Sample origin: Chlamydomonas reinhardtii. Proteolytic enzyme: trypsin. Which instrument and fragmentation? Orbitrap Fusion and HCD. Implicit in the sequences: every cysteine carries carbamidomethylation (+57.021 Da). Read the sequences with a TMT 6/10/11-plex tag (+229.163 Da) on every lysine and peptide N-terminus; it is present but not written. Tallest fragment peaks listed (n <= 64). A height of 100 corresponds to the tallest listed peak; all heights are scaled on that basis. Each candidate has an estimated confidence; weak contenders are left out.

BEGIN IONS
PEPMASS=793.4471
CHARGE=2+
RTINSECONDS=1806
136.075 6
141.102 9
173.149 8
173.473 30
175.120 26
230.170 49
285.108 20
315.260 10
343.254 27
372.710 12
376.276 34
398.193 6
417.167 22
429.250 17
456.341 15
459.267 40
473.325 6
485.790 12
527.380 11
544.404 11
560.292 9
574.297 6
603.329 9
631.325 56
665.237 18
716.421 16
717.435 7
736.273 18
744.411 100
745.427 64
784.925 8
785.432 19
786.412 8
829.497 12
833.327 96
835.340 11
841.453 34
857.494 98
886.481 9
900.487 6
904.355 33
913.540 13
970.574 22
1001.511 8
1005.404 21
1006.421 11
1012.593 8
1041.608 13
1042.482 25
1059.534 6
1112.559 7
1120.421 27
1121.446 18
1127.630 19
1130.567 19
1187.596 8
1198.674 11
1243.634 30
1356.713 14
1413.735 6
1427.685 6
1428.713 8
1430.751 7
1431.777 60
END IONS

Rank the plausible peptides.
LLAW[+31.9898]PAVDAVNR [0.90]

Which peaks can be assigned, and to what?
175.12,y(1)
459.27,y(4)
574.30,y(5)
744.41,y(7)
372.71,y(7) 2+
841.45,y(8)
1059.53,y(9)
1130.57,y(10)
1243.63,y(11)
343.25,b(1)
456.34,b(2)
527.38,b(3)
913.54,b(6)
1012.59,b(7)
1127.63,b(8)
1198.67,b(9)
1042.48,y(9)-NH3
1112.56,y(10)-H2O
315.26,a(1)
784.93,p-NH3 2+
230.17,tag ion